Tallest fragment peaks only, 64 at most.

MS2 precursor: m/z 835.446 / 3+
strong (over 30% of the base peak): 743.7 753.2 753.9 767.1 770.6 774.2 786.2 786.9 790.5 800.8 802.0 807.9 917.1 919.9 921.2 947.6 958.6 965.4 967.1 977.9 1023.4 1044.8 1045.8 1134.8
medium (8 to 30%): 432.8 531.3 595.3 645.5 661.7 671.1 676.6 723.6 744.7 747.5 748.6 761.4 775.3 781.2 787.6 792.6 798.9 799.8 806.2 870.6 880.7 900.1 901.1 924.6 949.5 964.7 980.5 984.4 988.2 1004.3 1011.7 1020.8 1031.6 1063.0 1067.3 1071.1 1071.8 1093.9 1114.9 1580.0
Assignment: TSGKGTLTVLPESVNTEDSKATIR
Conf.: 90%
Share of listed intensity explained: 22%; Bond coverage: 8 of 23; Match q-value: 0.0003; Precursor neutral mass: 2503.316 Da
What each peak is:
ion	m/z
b20++	1023.4
y14++	774.2
y10	1134.8
y7	790.5
y8	919.9
b10	958.6
y21+++	753.9
b7	645.5
y9	1020.8

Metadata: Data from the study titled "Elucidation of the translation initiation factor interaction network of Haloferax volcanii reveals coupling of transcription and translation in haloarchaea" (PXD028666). The biological material was derived from Haloferax volcanii. Sample conditions: material: cytoplasmic extract, nickel affinity eluate; extract: His6-tag co-affinity isolation, tryptic digest. The protease here was trypsin. For these measurements the instrument was LTQ Orbitrap Velos and fragmentation was done by CID. Fragment m/z values are accurate only to about 0.5.